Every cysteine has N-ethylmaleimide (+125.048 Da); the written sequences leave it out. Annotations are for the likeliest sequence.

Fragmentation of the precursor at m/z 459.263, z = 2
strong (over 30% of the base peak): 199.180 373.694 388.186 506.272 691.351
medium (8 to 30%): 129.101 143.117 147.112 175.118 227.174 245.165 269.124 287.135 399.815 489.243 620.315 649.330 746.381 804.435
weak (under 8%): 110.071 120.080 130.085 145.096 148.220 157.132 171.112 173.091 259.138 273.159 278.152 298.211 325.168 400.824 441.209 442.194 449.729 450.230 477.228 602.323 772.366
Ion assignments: 175.118 y1+; 199.180 a2+; 227.174 b2+; 298.211 b3+; 489.243 y4-NH3+; 506.272 y4+; 620.315 y5+; 691.351 y6+; 804.435 y7+
Peptide call: ILANPYAR
ID confidence: near certain
Other contenders: none
Share of listed intensity explained: 48%
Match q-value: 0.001
Measured neutral mass: 916.511 Da
Order not fixed by the main ion series: P5-A7

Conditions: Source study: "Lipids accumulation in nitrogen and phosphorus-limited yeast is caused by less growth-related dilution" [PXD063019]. Species in the dataset: Yarrowia lipolytica and Rhodotorula toruloides. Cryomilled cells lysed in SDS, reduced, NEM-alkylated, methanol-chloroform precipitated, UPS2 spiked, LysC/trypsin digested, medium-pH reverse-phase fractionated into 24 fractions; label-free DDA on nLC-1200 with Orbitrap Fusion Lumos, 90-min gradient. The protease here was trypsin. Fragmentation type: HCD.